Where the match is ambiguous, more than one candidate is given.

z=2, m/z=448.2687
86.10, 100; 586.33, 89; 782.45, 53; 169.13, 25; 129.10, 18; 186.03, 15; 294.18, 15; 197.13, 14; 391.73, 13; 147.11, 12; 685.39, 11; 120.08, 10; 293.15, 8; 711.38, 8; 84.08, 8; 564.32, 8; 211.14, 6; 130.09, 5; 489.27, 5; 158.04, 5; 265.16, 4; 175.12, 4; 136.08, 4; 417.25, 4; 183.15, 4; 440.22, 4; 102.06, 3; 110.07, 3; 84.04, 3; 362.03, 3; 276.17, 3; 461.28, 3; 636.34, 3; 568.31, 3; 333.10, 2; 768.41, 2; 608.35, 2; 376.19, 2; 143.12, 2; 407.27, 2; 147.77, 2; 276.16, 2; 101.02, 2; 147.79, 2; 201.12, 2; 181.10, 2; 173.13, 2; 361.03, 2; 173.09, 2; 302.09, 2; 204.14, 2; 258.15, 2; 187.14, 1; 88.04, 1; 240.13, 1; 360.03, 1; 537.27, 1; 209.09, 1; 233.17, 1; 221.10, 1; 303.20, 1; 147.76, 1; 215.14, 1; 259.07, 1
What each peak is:
imm(K-NH3)	84.08
imm(L/I)	86.10
imm(F)	120.08
a2	201.12
y2-H2O	276.17
y2	294.18
b3	376.19
y6²⁺	391.73
y3	407.27
a4	461.28
b4	489.27
y6	782.45
Interpretation: LN[+0.9840]FIIKF
Confidence: near certain
Modified residues: deamidation on N2
Molecular formula: C46H70N8O10
Error: +1.5 ppm
Matched intensity: 41%

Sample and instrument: The material is from Borreliella burgdorferi. Recorded for this sample: run type: fraction series; strain: B31-5A4; extract: total proteome, high pH reversed-phase fractionation; fraction: fraction 3.